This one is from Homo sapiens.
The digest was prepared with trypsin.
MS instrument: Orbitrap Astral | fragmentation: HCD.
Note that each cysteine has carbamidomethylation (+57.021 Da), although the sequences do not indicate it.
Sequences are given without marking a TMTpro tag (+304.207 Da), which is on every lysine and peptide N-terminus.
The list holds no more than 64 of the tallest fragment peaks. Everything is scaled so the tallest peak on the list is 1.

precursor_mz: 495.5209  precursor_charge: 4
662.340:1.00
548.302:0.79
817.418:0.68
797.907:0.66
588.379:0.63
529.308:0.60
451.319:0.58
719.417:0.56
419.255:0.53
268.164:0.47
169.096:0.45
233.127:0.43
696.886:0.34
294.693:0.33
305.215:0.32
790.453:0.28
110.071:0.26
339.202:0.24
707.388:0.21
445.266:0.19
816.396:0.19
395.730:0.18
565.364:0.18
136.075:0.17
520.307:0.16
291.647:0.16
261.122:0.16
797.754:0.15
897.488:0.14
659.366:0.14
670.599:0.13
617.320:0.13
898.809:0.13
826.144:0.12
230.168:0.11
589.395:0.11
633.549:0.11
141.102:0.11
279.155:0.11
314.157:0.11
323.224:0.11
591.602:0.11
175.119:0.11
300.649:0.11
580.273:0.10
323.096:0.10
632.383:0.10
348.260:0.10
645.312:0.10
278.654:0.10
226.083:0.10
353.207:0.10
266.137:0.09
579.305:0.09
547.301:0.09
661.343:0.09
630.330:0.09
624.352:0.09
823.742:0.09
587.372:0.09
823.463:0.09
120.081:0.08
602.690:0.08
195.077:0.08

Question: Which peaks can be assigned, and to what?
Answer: {"y1 +K": 451.319, "y2 +H": 588.379, "y2^2+": 294.693, "y3 +M": 719.417, "y4 +A": 790.453, "y4^2+": 395.730, "y5^2+ +V": 445.266, "y7^2+ +PA": 529.308, "y7^3+": 353.207, "y9^2+ +PY": 659.366, "b1 +N": 419.255, "b2 +E": 548.302, "b3 +N": 662.340, "b3-17": 645.312, "a2": 520.307, "PA-28 internal": 141.102, "PA internal": 169.096, "PY-28 internal": 233.127, "PY internal": 261.122, "PAV internal": 268.164, "PAVA internal": 339.202, "imm. H": 110.071, "imm. Y": 136.075, "intact tag": 305.215}

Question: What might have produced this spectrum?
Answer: {"NENPYPAVAMHK": "99%"}

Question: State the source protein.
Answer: Myotubularin-related protein 5 (SBF1, O95248), residues 478 to 489.

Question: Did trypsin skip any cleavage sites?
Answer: Missed cleavages: none.

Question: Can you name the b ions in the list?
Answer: b1, b2 and b3.

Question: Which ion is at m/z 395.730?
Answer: m/z 395.730 is y4^2+: the last 4 residues (AMHK), charge 2+.